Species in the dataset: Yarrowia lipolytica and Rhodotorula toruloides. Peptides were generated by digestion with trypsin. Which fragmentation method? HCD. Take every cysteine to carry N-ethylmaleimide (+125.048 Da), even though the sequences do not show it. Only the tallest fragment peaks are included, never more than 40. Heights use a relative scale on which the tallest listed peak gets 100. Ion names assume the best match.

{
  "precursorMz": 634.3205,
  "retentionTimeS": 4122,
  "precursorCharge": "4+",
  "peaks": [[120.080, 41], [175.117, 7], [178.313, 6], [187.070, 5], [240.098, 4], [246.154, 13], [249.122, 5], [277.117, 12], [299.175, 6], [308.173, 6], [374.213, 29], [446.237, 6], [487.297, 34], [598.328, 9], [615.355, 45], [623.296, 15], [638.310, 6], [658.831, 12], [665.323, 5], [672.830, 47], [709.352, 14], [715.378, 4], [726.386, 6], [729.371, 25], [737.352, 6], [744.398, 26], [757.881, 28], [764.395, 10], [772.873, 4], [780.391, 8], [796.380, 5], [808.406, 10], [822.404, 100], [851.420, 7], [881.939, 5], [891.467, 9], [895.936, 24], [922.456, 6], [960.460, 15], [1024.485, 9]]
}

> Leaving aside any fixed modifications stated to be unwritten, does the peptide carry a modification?
No modification to report.

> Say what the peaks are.
175.117 y1
246.154 y2
374.213 y3
487.297 y4
615.355 y5
744.398 y6
891.467 y7
446.237 y7^2
308.173 b3
665.323 b6
764.395 b7
851.420 b8
922.456 b9
623.296 b12^2
672.830 b13^2
729.371 b14^2
757.881 b15^2
822.404 b16^2
895.936 b17^2
960.460 b18^2
1024.485 b19^2
598.328 y5-17
726.386 y6-18
187.070 EG internal
249.122 EF-28 internal
277.117 EF internal
120.080 immonium F

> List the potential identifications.
VAHDELVSAHEGVLGEFEQLQAR
Posterior probability: 0.99
Runners-up: none found
Apparently also in the isolation window: SELSHELIAAAAAYEAQK, 3+, precursor 634.66. Ions: y5 638.310, y6 709.352, y7 780.391, b7 796.380